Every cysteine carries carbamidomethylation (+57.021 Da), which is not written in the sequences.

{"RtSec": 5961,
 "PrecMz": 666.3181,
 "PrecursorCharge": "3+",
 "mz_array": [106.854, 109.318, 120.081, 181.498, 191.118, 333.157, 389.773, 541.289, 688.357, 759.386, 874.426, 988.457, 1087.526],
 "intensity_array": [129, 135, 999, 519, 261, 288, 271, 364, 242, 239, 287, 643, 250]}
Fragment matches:
y5 541.289
y6 688.357
y7 759.386
y8 874.426
y9 988.457
y10 1087.526
b3 333.157
a2 191.118
immonium F 120.081
ID: FANLADMFVNDAFGTAHR, highly likely
PTMs: none | Chemical formula: C89H129N25O26S | Precursor error: +3.2 ppm | Matched intensity: 77% | Backbone bonds with an ion: 7 of 17 | Source protein: Phosphoglycerate kinase (PGKII, S8FB50) | Position in protein: 326-343

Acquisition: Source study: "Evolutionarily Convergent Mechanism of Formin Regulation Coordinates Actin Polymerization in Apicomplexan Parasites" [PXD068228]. The sample material stems from Toxoplasma gondii ME49. Experimental condition: strain: ME49; extract: in-gel tryptic digest. Peptides were produced with trypsin as the protease. The data come from Orbitrap Eclipse.